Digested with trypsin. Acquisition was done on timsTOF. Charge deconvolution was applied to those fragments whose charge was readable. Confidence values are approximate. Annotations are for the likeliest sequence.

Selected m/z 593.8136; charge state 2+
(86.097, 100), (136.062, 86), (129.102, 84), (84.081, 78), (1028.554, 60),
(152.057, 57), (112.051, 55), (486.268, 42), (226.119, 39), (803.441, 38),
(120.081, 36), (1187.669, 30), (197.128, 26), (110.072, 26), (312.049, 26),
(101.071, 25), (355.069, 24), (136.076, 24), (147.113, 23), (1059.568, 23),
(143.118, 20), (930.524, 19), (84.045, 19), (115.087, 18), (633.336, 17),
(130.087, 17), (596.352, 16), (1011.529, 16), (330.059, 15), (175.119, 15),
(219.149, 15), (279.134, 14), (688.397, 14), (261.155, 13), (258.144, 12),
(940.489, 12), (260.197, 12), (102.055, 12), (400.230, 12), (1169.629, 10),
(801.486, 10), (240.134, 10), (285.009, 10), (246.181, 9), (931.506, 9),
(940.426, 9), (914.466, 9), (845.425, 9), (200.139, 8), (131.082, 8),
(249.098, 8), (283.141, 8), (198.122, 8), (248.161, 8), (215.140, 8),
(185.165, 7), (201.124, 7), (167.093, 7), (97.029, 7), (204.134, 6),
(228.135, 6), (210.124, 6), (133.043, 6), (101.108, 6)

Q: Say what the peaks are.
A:
imm. Q-NH3: 84.05
imm. K-NH3: 84.08
imm. L/I: 86.10
imm. Q: 101.07
imm. K: 101.11
imm. F: 120.08
y1-H2O: 129.10
y1-NH3: 130.09
a2: 131.08
y1: 147.11
y2: 204.13
a3: 228.14
y3: 261.16
internal-PQG: 283.14
y5: 486.27
y6: 633.34
y8: 803.44
y9-NH3: 914.47
y9: 931.51
y10-NH3: 1011.53
y10: 1028.55

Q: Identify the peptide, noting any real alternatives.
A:
1. GTPQGLFPQGGK (0.99)

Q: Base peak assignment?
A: m/z 86.097 is assigned as imm. L/I, that is, the immonium ion of leucine or isoleucine.